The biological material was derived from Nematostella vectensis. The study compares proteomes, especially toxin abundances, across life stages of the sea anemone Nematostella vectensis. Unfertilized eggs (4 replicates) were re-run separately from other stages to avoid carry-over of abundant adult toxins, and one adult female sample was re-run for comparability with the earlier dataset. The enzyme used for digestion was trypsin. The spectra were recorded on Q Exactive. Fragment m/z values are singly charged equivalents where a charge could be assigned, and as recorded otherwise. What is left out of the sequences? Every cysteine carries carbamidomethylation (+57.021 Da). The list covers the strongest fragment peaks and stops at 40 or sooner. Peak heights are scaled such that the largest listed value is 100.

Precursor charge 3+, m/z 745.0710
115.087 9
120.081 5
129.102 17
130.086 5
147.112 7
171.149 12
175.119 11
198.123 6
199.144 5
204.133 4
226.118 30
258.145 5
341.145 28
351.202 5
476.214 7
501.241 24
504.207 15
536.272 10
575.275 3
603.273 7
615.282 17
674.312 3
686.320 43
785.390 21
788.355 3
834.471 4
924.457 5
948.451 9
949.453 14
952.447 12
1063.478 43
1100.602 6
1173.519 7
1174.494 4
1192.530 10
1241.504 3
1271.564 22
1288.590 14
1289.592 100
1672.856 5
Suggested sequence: KLDNKDQYKPNTLNPIFGK
Match confidence: 90%
PTMs: none
Precursor error: +0.4 ppm
Matched intensity: 10%
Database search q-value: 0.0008
Species: Nematostella vectensis
Measured neutral mass: 2232.191 Da
Peaks accounted for: 129.102 is y1-18, 147.112 is y1, 1100.602 is y10, 351.202 is y3, 1672.856 is b14, 130.086 is y1-17, 120.081 is imm. F, 204.133 is y2